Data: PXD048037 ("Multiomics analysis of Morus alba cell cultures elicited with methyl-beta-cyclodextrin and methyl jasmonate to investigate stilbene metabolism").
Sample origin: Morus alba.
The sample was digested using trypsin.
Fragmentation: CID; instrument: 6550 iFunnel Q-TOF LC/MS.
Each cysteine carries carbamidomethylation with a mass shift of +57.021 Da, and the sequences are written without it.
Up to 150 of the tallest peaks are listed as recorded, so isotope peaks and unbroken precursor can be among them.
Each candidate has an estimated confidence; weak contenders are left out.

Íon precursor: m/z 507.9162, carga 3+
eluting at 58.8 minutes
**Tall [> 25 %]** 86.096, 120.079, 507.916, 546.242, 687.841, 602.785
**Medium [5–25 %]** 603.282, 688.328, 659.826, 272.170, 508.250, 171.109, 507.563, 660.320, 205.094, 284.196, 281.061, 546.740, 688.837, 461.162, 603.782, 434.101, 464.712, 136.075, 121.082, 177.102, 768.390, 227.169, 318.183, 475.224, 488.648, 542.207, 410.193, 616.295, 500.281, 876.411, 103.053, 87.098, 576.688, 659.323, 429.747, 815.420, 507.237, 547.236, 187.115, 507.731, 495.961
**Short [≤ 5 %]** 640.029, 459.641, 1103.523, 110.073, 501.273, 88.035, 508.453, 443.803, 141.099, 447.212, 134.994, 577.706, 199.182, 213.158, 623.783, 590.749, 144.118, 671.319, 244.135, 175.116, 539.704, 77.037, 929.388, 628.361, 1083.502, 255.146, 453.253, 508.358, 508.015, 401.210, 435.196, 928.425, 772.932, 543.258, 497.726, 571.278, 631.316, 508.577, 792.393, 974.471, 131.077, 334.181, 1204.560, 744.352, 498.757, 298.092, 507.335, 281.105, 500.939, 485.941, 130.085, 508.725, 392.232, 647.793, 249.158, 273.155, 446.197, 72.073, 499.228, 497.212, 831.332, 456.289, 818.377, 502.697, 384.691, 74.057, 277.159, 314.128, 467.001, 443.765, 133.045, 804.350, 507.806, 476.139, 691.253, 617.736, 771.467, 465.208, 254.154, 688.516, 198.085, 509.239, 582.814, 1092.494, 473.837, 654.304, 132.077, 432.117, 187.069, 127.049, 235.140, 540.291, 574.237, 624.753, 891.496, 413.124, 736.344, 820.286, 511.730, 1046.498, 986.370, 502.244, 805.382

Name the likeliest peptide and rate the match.
  FGILYCHMVEPR (99%)

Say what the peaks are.
y1 +R 175.116 | y2 +P 272.170 | y3 +E 401.210 | y4 +V 500.281 | y5 +M 631.316 | y6 +H 768.390 | y6(2+) 384.691 | y7 +C 928.425 | y7(2+) 464.712 | y8(2+) +Y 546.242 | y9 +L 1204.560 | y9(2+) 602.785 | y10(2+) +I 659.323 | y11(2+) +G 687.841 | b2 +FG 205.094 | b3 +I 318.183 | b8(2+) 511.730 | y2-NH3 255.146 | b6-H2O 736.344 | b9-H2O 1103.523 | a2 177.102 | precursor-NH3(3+) 502.244 | precursor(3+) 507.916 | int(GIL) 284.196 | int(YCH) 461.162 | imm. L/I 86.096 | imm. H 110.073 | imm. F 120.079 | imm. Y 136.075 | imm. L/I M+1 87.098 | imm. F M+1 121.082 | precursor(3+) M+1 508.250 | y8(2+) M+1 546.740 | y9(2+) M+1 603.282 | y9(2+) M+2 603.782

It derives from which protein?
Putative 12-oxophytodienoate reductase 11 (L484_014299, W9S0R4, Morus notabilis), residues 264 to 275 (other genes whose proteins hold it: 1).

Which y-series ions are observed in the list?
y1, y2, y3, y4, y5, y6, y7, y8, y9, y10 and y11.

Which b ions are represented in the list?
b2, b3 and b8.